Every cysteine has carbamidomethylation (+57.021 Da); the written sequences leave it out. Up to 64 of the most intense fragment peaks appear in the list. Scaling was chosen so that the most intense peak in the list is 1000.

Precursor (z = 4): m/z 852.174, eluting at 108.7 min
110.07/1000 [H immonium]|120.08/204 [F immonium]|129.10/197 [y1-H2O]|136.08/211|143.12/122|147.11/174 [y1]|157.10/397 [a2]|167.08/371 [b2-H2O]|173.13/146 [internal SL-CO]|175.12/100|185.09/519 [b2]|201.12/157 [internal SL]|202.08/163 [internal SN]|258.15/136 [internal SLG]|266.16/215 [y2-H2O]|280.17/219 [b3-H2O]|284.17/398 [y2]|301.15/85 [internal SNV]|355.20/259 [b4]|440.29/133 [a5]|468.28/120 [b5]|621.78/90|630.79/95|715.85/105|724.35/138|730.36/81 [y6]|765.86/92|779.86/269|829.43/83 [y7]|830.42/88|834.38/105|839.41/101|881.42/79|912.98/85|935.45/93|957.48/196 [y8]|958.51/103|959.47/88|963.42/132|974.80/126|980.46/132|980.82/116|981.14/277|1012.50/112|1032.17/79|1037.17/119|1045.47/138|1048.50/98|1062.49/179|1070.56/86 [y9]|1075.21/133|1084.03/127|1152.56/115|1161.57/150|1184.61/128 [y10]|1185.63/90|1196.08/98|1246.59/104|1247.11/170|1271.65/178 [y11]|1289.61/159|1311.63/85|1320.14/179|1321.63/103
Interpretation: PSLGISNVFTSHADLSGISNHSNIQVSEMVHK
Probability: 90%
Other contenders: none in contention
Modified residues: none
Explained intensity: 53%
Backbone bonds with an ion: 11 of 31
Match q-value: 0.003
Taxon: Homo sapiens
Measured neutral mass: 3404.667 Da
Cleavage: one end was not made by the enzyme

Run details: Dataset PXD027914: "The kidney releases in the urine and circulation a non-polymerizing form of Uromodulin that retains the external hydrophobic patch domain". The origin of the sample is Homo sapiens. Conditions of this sample: material: urine; method: Orbitrap Exploris 480, FAIMS 3 compensation voltages, 180 min gradient. The protein sample was treated with trypsin for digestion. Fragmented by HCD.